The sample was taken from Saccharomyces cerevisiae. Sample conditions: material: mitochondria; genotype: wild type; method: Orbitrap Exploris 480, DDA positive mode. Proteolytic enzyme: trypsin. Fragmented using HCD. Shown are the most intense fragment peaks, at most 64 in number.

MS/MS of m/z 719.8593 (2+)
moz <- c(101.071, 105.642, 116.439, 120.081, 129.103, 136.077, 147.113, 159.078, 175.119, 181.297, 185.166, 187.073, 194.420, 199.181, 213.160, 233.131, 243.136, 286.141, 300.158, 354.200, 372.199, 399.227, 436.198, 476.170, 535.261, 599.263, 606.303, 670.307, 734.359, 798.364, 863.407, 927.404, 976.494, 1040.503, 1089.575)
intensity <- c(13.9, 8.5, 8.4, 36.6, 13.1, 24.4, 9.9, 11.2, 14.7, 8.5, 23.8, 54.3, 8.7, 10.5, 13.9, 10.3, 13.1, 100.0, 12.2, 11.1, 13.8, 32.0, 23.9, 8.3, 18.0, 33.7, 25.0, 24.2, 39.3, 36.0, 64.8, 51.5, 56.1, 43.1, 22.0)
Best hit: GEVLLEQAYGGM[Oxidation]R
Estimated probability: 99%
Other candidates: n/a
Modified residues: oxidation on M12 | Molecular formula: C61H99N17O21S | Calculated monoisotopic mass: 1437.6922 Da | Error: +8.2 ppm | Explained intensity: 84% | Cleavages seen: 9 of 12 | Order not fixed by the main ion series: G1-E2, G10-M12
Fragment matches: 101.071 -> immonium Q | 136.077 -> immonium Y | 159.078 -> a2 | 175.119 -> y1 | 185.166 -> internal VL-CO | 187.073 -> b2 | 213.160 -> internal VL | 243.136 -> internal LE | 286.141 -> b3 | 372.199 -> y4-CH4SO | 399.227 -> b4 | 436.198 -> y4 | 535.261 -> y5-CH4SO | 599.263 -> y5 | 606.303 -> y6-CH4SO | 670.307 -> y6 | 734.359 -> y7-CH4SO | 798.364 -> y7 | 863.407 -> y8-CH4SO | 927.404 -> y8 | 976.494 -> y9-CH4SO | 1040.503 -> y9 | 1089.575 -> y10-CH4SO